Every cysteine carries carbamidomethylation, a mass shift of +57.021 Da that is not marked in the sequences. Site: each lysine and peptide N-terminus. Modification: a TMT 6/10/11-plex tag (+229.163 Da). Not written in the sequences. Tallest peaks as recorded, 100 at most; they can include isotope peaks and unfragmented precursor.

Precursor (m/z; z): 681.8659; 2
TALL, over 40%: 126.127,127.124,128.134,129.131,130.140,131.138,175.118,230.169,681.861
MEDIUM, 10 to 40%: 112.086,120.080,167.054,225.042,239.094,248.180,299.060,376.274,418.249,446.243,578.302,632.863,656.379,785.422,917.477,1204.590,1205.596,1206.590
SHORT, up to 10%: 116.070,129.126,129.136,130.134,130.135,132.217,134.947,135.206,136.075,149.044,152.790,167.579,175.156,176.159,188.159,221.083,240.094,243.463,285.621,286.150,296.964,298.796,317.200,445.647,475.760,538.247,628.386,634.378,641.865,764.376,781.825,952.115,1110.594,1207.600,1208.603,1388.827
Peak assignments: 112.086 imm(R-NH3), 120.080 imm(F), 126.127 tag reporter, 127.124 tag reporter, 128.134 tag reporter, 129.126 tag reporter, 129.131 tag reporter, 129.136 tag reporter, 130.134 tag reporter, 130.135 tag reporter, 130.140 tag reporter, 131.138 tag reporter, 175.118 y1, 230.169 intact tag, 286.150 y2-NH3, 317.200 b1, 418.249 a2, 446.243 b2, 578.302 y4, 628.386 a4, 656.379 b4, 681.861 prec++, 785.422 b5, 917.477 y7
Top hit: SEPLEFQQR
Confidence: almost certain
Other candidates: -
Mods: only the fixed ones | Formula: C57[13C]4H96N15[15N]O19 | Mass error: +2.2 ppm | Matched intensity: 73% | Bond coverage: 5 of 8 | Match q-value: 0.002 | Protein: Uncharacterized protein (CHLRE_01g015850v5, A8HPK6) | Residues whose order the peaks leave open: P3-L4, F6-Q8

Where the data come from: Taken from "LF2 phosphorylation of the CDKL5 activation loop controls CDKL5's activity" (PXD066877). The material is from Chlamydomonas reinhardtii. The sample: method: TMT 6-plex, Q Exactive Plus. For digestion, trypsin was used. Fragmentation was done with HCD.